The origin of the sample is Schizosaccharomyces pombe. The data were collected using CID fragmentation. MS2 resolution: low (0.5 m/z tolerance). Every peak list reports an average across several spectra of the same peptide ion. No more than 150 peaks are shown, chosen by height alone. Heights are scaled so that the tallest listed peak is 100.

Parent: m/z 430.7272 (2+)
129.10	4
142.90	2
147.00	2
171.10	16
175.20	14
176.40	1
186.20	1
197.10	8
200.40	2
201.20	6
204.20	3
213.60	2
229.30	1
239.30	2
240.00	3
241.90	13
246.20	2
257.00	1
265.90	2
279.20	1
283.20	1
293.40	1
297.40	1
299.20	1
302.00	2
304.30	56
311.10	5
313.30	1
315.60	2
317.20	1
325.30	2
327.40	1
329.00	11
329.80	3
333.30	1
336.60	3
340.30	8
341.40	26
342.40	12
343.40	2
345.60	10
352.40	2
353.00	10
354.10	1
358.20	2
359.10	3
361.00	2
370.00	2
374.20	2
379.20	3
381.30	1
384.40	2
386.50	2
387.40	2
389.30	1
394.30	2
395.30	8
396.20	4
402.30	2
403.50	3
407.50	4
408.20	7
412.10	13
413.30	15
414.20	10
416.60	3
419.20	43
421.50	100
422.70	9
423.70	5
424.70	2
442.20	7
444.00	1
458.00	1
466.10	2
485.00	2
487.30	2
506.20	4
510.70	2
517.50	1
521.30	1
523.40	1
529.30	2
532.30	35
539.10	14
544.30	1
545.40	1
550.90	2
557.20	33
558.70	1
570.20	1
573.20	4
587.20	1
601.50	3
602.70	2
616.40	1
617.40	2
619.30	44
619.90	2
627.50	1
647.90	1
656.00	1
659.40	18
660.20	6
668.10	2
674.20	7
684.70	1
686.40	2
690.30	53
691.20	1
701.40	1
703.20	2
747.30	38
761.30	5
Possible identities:
1. LGASIDER	99%
Formula: C35H61N11O14
Matched intensity: 61%
What each peak is:
- 421.50: p-H2O 2+
- 304.30: y2
- 690.30: y6
- 619.30: y5
- 419.20: y3
- 747.30: y7
- 532.30: y4
- 557.20: b6
- 171.10: b2
- 175.20: y1
- 539.10: b6-H2O
- 241.90: b3
- 329.00: b4
- 345.60: y6 2+
- 442.20: b5
- 311.10: b4-H2O
- 691.20: y6 isotope